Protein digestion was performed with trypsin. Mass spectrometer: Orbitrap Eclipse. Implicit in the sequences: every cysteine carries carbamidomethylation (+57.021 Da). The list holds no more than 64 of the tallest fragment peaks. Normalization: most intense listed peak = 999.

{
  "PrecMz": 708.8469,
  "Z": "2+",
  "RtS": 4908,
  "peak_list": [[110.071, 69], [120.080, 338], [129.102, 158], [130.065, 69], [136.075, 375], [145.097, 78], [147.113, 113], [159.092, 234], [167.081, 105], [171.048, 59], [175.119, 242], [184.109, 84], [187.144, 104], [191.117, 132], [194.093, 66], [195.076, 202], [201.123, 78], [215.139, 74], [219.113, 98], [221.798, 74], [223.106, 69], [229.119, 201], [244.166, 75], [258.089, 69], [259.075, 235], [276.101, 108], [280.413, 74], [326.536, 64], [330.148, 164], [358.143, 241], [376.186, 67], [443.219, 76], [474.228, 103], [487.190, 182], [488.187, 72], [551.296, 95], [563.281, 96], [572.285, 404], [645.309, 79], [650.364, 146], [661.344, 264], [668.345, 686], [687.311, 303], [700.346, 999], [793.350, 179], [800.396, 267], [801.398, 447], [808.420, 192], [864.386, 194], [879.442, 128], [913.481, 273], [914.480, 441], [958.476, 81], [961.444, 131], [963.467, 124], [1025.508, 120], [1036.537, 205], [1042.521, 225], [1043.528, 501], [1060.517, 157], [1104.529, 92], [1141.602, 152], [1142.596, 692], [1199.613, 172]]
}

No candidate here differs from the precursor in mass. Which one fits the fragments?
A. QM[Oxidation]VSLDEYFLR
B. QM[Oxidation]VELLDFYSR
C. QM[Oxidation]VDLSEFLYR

Answer: B

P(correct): 99%
Fragment matches: {"imm F": 120.080, "imm Y": 136.075, "y1": 175.119, "b2-H2O": 258.089, "b2-NH3": 259.075, "b2": 276.101, "b3-NH3": 358.143, "LDF internal": 376.186, "b4-NH3": 487.190, "y4": 572.285, "y5": 687.311, "y6": 800.396, "y7": 913.481, "y8": 1042.521, "y9": 1141.602}